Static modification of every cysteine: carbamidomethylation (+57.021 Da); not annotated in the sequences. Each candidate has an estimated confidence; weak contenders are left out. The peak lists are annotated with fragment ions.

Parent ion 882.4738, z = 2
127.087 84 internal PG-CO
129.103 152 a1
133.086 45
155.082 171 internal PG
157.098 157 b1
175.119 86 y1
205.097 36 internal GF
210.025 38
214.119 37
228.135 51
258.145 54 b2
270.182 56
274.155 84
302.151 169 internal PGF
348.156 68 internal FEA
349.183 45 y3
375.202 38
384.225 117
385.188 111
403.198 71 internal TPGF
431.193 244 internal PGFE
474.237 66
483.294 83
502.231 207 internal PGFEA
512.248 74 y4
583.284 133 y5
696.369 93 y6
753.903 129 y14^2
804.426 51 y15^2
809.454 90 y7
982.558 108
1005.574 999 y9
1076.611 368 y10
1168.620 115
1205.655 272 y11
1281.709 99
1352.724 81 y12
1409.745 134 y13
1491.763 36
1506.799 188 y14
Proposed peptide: [+43.0058]-ITPGFEAPVLLAYSSR - highly likely
Elemental formula: C81H126N20O24
Error: +4.3 ppm
Explained intensity: 79%
Protein: Glutamine synthetase (glnA, A0A0S4KQM4)
Species: Candidatus Nitrospira
Observed mass: 1762.933 Da

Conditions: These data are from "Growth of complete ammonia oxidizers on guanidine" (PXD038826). Sampled organism(s): Candidatus Nitrospira inopinata. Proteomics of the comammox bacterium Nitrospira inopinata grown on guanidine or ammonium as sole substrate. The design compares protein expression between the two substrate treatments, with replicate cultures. The proteins underwent trypsin digestion. Instrument: Q Exactive HF, HCD.